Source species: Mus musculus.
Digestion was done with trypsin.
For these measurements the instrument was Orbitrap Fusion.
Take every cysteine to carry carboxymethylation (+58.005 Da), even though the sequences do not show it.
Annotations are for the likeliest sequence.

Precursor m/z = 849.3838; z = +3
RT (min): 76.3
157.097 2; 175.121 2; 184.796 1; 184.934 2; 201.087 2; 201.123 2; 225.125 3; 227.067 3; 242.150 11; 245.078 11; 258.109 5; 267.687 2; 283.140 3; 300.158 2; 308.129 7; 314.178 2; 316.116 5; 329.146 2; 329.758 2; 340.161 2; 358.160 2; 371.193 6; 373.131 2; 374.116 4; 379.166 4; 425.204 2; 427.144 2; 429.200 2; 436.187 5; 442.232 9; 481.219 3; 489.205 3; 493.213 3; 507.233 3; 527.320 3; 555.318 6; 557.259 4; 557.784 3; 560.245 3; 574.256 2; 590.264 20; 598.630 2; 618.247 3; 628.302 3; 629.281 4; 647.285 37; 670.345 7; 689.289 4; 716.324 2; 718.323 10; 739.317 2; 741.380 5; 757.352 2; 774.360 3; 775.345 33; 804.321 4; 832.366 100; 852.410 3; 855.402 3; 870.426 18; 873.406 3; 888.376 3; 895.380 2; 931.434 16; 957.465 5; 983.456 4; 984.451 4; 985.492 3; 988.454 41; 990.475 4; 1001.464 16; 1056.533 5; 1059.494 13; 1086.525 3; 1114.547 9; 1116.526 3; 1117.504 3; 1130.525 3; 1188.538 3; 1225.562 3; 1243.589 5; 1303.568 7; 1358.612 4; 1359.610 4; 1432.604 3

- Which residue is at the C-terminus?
  Residue: lysine (K).

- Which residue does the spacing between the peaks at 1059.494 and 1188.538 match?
  The distance between the peaks is 129.044, which fits the residue mass of glutamate (E), 129.043.

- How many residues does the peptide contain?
  Peptide length = 26 residues.

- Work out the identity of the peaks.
  internal GV = 157.097 | internal EA = 201.087 | b2-NH3 = 225.125 | internal ED-H2O = 227.067 | b2 = 242.150 | internal ED = 245.078 | internal QE = 258.109 | internal GAGP = 283.140 | internal ALD = 300.158 | y2 = 308.129 | internal DAE = 316.116 | internal QEA = 329.146 | internal LED = 358.160 | b3 = 371.193 | y3 = 379.166 | b4-NH3 = 425.204 | internal EALD = 429.200 | y4 = 436.187 | b4 = 442.232 | internal MLED = 489.205 | y5 = 493.213 | a5 = 527.320 | b5 = 555.318 | y6 = 590.264 | y7 = 647.285 | b6 = 670.345 | y8 = 718.323 | b7 = 741.380 | y9 = 775.345 | y10 = 832.366 | b8-H2O = 852.410 | b8 = 870.426 | y11 = 931.434 | b9-H2O = 983.456 | y12 = 988.454 | b9 = 1001.464 | y13 = 1059.494 | b10 = 1114.547 | y14 = 1188.538 | b11 = 1243.589 | y15 = 1303.568 | b12 = 1358.612 | b12 M+1 = 1359.610 | y16 = 1432.604

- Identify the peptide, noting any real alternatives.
  LQEALDAEMLEDEAGVGGAGPGGACK
Posterior probability: 0.99
Lower-ranked matches: none

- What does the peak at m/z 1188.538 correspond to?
  Ion y14 is the peak at m/z 1188.538: the last 14 residues (EAGVGGAGPGGACK), charge 1+.

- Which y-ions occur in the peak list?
  y2, y3, y4, y5, y6, y7, y8, y9, y10, y11, y12, y13, y14, y15 and y16.

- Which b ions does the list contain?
  b2, b3, b4, b5, b6, b7, b8, b9, b10, b11 and b12.